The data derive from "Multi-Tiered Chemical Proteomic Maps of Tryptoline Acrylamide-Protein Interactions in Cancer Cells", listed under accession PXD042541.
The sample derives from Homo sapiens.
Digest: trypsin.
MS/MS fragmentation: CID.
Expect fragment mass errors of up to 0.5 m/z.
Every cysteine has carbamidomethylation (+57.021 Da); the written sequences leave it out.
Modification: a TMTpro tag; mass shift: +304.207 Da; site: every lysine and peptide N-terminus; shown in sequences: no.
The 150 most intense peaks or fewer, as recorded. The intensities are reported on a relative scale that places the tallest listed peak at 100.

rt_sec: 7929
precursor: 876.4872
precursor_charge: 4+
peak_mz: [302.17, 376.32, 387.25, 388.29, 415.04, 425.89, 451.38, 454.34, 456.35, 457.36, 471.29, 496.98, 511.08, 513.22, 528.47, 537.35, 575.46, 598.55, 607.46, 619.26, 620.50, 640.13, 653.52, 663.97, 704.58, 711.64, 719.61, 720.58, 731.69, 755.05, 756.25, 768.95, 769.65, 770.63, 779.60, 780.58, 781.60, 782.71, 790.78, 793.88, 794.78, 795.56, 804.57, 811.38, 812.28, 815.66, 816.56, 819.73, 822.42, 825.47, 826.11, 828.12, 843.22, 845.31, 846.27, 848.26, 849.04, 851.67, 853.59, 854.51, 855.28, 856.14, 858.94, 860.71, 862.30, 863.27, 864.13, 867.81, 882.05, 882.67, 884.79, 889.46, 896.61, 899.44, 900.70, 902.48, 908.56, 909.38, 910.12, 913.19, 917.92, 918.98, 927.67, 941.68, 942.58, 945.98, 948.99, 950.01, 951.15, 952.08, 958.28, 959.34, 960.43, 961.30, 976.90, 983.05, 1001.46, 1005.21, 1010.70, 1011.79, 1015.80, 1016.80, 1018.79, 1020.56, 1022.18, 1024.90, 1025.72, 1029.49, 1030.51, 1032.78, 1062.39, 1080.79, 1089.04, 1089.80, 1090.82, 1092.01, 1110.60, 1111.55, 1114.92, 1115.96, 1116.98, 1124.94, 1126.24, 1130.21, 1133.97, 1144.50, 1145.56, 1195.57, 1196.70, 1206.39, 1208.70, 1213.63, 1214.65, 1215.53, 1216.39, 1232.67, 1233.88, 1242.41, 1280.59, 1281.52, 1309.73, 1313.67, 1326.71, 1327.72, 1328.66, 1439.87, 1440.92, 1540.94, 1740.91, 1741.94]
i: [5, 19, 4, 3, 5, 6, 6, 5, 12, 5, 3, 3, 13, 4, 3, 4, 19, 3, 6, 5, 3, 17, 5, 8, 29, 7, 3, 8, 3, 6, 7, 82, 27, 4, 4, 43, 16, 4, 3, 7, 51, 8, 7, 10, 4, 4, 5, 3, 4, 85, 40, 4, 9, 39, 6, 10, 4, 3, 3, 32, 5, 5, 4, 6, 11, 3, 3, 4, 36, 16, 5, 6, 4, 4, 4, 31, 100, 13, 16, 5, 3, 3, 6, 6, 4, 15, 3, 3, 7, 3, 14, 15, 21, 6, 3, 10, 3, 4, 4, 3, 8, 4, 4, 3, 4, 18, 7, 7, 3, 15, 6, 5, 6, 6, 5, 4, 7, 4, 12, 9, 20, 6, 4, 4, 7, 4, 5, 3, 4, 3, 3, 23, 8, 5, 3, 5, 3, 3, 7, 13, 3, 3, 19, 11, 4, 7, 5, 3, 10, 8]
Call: APPPLPPVYSMETETPTAEDIQ[Deamidated]LLKR (80%) or APPPLPPVYSMETETPTAEDIQLLKR isolated at M+1 (5%) or something else (15%)
A deamidated peptide is hard to tell from a heavier isotope of the unmodified one.
Protein's organism: Homo sapiens
Assigned peaks, taking the likeliest candidate: 376.32 is b1; 607.46 is y2; 720.58 is y3; 780.58 is b5; 781.60 is b5 M+1; 794.78 is y11 2+; 843.22 is b13 2+; 845.31 is y12 2+; 908.56 is y21 3+; 910.12 is y13 2+; 958.28 is b15 2+; 960.43 is y14 2+; 1024.90 is y15 2+; 1326.71 is b22-H2O 2+